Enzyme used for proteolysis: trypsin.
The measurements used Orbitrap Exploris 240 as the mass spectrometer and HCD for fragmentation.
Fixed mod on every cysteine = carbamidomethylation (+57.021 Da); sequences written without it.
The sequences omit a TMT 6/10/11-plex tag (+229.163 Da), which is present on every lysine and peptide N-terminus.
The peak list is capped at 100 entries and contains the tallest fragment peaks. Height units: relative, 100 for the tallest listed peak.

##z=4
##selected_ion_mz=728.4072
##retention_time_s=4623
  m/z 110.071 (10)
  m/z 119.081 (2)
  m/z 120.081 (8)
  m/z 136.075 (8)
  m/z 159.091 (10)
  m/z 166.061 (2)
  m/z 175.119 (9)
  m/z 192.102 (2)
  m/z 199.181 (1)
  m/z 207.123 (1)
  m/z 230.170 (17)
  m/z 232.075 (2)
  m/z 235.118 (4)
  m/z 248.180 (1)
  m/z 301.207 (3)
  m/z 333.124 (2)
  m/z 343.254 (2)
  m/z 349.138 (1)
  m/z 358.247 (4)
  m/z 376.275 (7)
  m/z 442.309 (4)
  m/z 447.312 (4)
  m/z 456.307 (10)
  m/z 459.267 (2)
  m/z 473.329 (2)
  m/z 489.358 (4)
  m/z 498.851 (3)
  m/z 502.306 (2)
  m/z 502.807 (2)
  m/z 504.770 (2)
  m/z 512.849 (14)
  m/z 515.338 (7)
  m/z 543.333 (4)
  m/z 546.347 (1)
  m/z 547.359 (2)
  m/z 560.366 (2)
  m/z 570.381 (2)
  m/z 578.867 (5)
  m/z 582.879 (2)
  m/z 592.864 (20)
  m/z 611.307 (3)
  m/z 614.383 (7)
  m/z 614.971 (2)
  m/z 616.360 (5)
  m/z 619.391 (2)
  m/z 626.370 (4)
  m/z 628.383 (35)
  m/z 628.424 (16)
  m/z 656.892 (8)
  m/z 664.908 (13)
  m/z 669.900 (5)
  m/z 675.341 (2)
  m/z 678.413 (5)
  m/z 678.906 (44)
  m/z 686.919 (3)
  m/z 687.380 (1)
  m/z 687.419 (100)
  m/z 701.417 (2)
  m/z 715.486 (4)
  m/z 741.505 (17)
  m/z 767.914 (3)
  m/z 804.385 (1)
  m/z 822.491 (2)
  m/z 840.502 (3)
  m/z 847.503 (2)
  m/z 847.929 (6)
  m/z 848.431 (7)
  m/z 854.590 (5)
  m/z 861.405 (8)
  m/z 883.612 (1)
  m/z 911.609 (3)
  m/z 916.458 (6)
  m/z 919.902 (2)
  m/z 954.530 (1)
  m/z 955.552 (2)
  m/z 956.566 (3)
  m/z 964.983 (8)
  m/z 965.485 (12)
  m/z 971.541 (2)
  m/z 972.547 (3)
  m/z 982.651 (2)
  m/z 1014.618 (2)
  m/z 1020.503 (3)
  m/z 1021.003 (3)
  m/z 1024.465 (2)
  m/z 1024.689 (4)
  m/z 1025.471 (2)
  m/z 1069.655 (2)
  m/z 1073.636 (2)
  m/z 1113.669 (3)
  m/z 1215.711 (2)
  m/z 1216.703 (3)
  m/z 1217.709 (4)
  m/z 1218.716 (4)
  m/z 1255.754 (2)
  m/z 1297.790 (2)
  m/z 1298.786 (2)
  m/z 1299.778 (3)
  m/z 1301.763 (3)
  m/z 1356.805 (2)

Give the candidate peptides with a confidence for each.
ATLLLIQPHCTSDLDRVEALIFR, confident

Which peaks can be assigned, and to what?
110.07  imm H
120.08  imm F
175.12  y1
230.17  whole tag
301.21  b1
502.31  y8(2+)
515.34  b3
611.31  y15(3+)
616.36  y10(2+)
619.39  y5
628.42  b4
741.51  b5
767.91  y13(2+)
847.50  y7
847.93  y14(2+)
848.43  y14(2+)+i
854.59  b6
916.46  y15(2+)
964.98  y16(2+)
965.49  y16(2+)+i
982.65  b7
1020.50  y17-17(2+)
1021.00  y17-17(2+)+i
Apparently also in the isolation window: GPELLTM[Oxidation]WFGESEANVR, 3+, precursor 727.70. Ions: y4 459.27, b4 626.37, y6 675.34, y7 804.39, b6 840.50, y8 861.41